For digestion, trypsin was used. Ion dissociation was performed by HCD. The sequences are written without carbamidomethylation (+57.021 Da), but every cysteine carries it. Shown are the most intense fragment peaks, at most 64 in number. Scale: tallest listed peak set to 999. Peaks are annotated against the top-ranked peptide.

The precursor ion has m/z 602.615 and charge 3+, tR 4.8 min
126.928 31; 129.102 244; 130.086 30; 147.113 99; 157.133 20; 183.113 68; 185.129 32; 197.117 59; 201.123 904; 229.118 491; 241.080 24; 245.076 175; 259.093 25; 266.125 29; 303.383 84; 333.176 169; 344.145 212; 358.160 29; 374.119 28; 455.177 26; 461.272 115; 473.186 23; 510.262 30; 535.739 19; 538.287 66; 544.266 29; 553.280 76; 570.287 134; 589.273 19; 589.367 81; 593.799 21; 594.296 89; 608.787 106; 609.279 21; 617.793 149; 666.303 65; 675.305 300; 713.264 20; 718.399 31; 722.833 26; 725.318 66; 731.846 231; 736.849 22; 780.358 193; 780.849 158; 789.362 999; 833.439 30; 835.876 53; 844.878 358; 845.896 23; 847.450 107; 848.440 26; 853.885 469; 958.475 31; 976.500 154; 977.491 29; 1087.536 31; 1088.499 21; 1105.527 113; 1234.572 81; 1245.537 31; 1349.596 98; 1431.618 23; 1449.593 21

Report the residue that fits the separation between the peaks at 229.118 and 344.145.
Gap: 115.027 | Match: aspartate (D) | Residue mass: 115.027

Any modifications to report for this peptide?
No reportable modification.

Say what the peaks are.
129.102 is y1-H2O, 130.086 is y1-NH3, 147.113 is y1, 201.123 is a2, 229.118 is b2, 241.080 is int EE-H2O, 245.076 is int ED, 259.093 is int EE, 333.176 is y3, 344.145 is b3, 358.160 is int EDL, 374.119 is int DEE, 461.272 is y4, 473.186 is int EDLD, 544.266 is y9-H2O++, 553.280 is y9++, 589.367 is y5, 608.787 is y10-H2O++, 609.279 is y10-NH3++, 617.793 is y10++, 666.303 is y11-H2O++, 675.305 is y11++, 718.399 is y6, 722.833 is y12-H2O++, 731.846 is y12++, 780.358 is y13-H2O++, 780.849 is y13-NH3++, 789.362 is y13++, 844.878 is y14-H2O++, 847.450 is y7, 853.885 is y14++, 958.475 is y8-H2O, 976.500 is y8, 1087.536 is y9-H2O, 1088.499 is y9-NH3, 1105.527 is y9, 1234.572 is y10, 1349.596 is y11

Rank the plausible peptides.
VEDLDEEEEEKKGEK (firm)